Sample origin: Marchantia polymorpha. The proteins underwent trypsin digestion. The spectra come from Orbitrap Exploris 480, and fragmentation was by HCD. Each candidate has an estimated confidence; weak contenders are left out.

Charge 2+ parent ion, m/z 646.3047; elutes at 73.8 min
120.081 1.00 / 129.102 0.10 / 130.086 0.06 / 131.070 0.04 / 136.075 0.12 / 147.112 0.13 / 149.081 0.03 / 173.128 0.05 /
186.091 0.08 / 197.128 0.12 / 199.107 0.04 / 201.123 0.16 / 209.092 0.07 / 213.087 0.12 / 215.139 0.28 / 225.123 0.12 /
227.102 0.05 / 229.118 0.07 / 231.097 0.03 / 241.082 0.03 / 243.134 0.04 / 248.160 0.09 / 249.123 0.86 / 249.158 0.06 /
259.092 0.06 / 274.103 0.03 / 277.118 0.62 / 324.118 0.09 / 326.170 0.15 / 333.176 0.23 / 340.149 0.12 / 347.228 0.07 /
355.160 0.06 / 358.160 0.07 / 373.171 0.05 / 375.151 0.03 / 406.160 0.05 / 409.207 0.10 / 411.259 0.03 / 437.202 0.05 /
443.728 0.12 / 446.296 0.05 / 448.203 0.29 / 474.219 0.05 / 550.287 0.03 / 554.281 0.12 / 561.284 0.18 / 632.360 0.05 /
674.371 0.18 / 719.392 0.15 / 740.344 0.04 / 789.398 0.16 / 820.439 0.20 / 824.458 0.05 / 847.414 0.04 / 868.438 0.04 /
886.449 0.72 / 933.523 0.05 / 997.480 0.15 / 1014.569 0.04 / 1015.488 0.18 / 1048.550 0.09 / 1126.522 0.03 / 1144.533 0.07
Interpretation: FEEPDLIDGEK
Estimated probability: 0.99
Formula: C57H86N12O22; Calculated monoisotopic mass: 1290.5980 Da; Intensity explained: 70%; Bonds covered: 9 of 10; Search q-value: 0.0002; Observed mass: 1290.595 Da
Fragment matches:
| m/z | ion |
|---|---|
| 120.081 | immonium F |
| 129.102 | y1-H2O |
| 130.086 | y1-NH3 |
| 147.112 | y1 |
| 199.107 | internal-EP-CO |
| 201.123 | internal-DL-CO |
| 209.092 | internal-EP-H2O |
| 213.087 | internal-PD |
| 227.102 | internal-EP |
| 229.118 | internal-DL |
| 231.097 | internal-EE-CO |
| 241.082 | internal-EE-H2O |
| 249.123 | a2 |
| 259.092 | internal-EE |
| 277.118 | b2 |
| 326.170 | internal-PDL |
| 333.176 | y3 |
| 406.160 | b3 |
| 443.728 | y8²⁺ |
| 448.203 | y4 |
| 554.281 | internal-PDLID |
| 561.284 | y5 |
| 674.371 | y6 |
| 789.398 | y7 |
| 868.438 | y8-H2O |
| 886.449 | y8 |
| 997.480 | y9-H2O |
| 1015.488 | y9 |
| 1126.522 | y10-H2O |
| 1144.533 | y10 |